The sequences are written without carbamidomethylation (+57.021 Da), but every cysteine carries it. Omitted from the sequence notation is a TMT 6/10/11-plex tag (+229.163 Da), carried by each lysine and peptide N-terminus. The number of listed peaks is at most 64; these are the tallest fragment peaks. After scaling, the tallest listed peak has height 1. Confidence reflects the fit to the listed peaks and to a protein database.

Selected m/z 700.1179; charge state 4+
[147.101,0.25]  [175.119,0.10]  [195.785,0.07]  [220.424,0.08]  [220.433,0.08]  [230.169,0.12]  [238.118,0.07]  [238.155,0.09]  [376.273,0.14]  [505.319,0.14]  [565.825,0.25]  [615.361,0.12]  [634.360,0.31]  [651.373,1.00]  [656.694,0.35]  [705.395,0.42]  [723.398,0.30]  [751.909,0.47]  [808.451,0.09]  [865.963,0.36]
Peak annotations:
376.273  y1
505.319  y2
634.360  y3
705.395  y4
565.825  b6++
615.361  b7++
230.169  intact tag
Top candidate: EEEKGVVTNGLDVS[Phospho]PAEEK
Probability: 0.80
Alternative assignments: EEEKGVVT[Phospho]NGLDVSPAEEK (confidence 0.05)
Species: Mus musculus | Observed mass: 2796.442 Da

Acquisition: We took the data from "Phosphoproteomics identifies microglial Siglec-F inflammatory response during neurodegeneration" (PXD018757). Material from Mus musculus was analysed. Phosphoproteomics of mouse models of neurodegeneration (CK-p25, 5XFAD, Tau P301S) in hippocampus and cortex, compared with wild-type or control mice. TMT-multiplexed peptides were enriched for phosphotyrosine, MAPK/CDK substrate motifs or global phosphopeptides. The proteins had been digested by trypsin. Frag. method: HCD.